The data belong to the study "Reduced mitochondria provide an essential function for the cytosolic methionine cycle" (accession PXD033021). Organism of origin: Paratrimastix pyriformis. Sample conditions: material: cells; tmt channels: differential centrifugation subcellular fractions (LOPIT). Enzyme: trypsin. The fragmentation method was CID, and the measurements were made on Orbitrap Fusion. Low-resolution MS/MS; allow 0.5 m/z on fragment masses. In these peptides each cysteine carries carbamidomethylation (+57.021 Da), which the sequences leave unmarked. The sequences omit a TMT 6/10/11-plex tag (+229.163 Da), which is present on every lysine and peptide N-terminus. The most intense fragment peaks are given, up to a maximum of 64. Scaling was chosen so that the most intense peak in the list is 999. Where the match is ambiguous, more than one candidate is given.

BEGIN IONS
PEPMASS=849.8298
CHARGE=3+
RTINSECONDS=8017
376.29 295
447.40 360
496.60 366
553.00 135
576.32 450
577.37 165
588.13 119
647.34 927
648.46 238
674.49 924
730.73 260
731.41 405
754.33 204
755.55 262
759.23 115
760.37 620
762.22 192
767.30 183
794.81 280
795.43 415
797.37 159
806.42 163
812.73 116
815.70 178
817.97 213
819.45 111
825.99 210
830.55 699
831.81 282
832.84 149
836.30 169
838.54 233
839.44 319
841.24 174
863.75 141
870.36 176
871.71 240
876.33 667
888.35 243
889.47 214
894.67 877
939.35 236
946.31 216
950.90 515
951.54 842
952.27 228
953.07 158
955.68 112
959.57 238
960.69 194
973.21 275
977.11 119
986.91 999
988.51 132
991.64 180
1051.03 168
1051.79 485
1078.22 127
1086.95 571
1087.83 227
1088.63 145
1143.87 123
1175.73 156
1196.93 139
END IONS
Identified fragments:
376.29: y1 +K
447.40: y2 +A
576.32: y3 +E
647.34: y4 +A
760.37: y5 +L
888.35: y6 +Q
959.57: y7 +A
836.30: y14 2+
876.33: b4
991.64: b5 +D
496.60: b5 2+
553.00: b6 2+ +L
1175.73: b7 +A
674.49: b9 2+ +GD
731.41: b10 2+ +L
795.43: b11 2+ +Q
830.55: b12 2+ +A
894.67: b13 2+ +Q
951.54: b14 2+ +L
986.91: b15 2+ +A
1051.03: b16 2+ +E
1086.95: b17 2+ +A
577.37: y3 iso1
648.46: y4 iso1
Peptide: KAFADLAGDLQAQLAEAK (prob. 99%)
Elemental formula: C106[13C]12H194N25[15N]3O33
Matched intensity: 58%
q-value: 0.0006
Protein: Alpha-actinin A (PAPYR_10900, A0ABQ8U4V7)
Position in protein: 1330-1347
Species: Paratrimastix pyriformis
Precursor neutral mass: 2546.468 Da
Order taken from the database: K1-A4, G8-D9